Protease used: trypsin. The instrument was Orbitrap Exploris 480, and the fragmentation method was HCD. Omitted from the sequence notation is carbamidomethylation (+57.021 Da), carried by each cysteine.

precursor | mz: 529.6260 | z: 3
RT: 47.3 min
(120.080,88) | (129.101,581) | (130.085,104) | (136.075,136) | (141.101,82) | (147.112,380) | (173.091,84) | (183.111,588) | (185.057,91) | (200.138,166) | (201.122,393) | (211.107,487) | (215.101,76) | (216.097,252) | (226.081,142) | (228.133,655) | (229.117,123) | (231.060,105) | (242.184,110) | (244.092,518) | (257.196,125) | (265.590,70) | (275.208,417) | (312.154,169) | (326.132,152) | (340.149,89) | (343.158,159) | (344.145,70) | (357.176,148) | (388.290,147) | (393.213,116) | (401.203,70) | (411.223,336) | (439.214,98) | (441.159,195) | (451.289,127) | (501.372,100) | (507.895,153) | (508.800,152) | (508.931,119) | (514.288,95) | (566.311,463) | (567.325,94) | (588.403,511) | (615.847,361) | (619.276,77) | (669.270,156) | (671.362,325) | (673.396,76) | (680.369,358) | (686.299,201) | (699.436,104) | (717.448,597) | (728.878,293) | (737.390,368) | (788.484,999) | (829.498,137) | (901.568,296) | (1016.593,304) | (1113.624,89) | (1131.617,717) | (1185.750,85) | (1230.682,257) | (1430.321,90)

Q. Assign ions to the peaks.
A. [(147.112, "y1"), (275.208, "y2"), (388.290, "y3"), (501.372, "y4"), (588.403, "y5"), (717.448, "y6"), (788.484, "y7"), (901.568, "y8"), (451.289, "y8(2+)"), (1016.593, "y9"), (508.800, "y9(2+)"), (1131.617, "y10"), (566.311, "y10(2+)"), (1230.682, "y11"), (615.847, "y11(2+)"), (680.369, "y12(2+)"), (737.390, "y13(2+)"), (228.133, "b2"), (357.176, "b3"), (686.299, "b6"), (129.101, "y1-18"), (130.085, "y1-17"), (257.196, "y2-18"), (699.436, "y6-18"), (1113.624, "y10-18"), (671.362, "y12-18(2+)"), (728.878, "y13-17(2+)"), (211.107, "b2-17"), (340.149, "b3-17"), (439.214, "b4-17"), (669.270, "b6-17"), (200.138, "a2"), (183.111, "int SL-18"), (201.122, "int SL"), (215.101, "int VD"), (216.097, "int NE-28"), (226.081, "int NE-18"), (229.117, "int EV"), (231.060, "int DD"), (242.184, "int IK"), (244.092, "int NE"), (326.132, "int EVD-18"), (343.158, "int NEV"), (344.145, "int EVD"), (401.203, "int LAES")]

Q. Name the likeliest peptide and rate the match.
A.
* LNEVDDLAESLIKK	99%

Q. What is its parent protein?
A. Proteasome component Ecm29 N-terminal domain-containing protein (ecps-1, Q18983), residues 266 to 279.

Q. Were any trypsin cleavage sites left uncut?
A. 1 missed, following K13.